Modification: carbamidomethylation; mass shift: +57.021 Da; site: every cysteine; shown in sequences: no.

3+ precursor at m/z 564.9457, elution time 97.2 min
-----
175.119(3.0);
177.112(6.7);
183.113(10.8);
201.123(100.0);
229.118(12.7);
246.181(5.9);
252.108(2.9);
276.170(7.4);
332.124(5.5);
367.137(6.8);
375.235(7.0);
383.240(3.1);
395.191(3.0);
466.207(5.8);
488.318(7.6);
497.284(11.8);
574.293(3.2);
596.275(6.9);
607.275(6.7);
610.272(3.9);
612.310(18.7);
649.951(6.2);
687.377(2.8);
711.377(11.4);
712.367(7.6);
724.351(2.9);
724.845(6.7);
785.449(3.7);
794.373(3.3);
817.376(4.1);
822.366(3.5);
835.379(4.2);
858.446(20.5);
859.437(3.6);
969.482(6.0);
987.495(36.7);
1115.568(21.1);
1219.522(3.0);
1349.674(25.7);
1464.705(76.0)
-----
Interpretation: DLDSFKEFVDNHVK (near certain, 99%)
Modifications: none
Matched intensity: 79%
Cleavages seen: 10 of 13
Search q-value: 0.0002
Residues whose order the peaks leave open: D1-L2, S4-F5, V13-K14
Explained peaks: 201.123 (a2), 229.118 (b2), 246.181 (y2), 252.108 (internal NH), 276.170 (internal FK), 367.137 (internal DNH), 383.240 (y3), 466.207 (internal VDNH), 497.284 (y4), 612.310 (y5), 711.377 (y6), 724.351 (y12-NH3 2+), 817.376 (b7-H2O), 835.379 (b7), 858.446 (y7), 969.482 (y8-H2O), 987.495 (y8), 1115.568 (y9), 1349.674 (y11), 1464.705 (y12)

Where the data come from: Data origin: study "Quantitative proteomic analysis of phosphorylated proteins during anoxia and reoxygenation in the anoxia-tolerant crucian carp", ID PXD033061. Sampled organism(s): Carassius carassius. Conditions of this sample: material: brain; extract: phosphopeptides (TiO2 enrichment). The peptides result from digestion with trypsin. The measurements were made on Q Exactive.